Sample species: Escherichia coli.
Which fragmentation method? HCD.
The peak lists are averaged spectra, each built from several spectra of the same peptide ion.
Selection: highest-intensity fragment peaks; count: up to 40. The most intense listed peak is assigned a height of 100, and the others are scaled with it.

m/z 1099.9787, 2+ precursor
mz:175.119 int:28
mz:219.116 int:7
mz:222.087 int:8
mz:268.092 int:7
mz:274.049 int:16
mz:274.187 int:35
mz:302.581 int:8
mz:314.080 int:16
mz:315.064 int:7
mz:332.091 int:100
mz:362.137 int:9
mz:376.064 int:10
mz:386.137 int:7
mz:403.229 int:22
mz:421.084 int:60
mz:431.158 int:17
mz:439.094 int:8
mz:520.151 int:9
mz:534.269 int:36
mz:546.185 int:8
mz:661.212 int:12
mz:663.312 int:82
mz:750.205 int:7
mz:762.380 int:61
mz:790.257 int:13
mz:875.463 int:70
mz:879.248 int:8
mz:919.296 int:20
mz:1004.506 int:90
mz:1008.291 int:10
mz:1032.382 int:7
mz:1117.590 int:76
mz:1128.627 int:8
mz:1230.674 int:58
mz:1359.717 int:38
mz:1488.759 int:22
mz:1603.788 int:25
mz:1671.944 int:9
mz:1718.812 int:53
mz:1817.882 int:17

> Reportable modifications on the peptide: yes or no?
Yes (oxidation on C1 and oxidation on D2).

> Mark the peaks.
175.119 is y1+, 274.187 is y2+, 403.229 is y3+, 534.269 is y4+, 663.312 is y5+, 762.380 is y6+, 875.463 is y7+, 1004.506 is y8+, 1117.590 is y9+, 1230.674 is y10+, 1359.717 is y11+, 1488.759 is y12+, 1603.788 is y13+, 1718.812 is y14+, 1817.882 is y15+, 362.137 is internal D[Oxidation]MV

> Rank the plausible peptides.
- C[Oxidation]D[Oxidation]MVDDEELLELVEMEVR (prob. 0.99)

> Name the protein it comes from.
Elongation factor Tu 2 (tufB, P0CE48), residues 138 to 155 (shared; other genes: 1).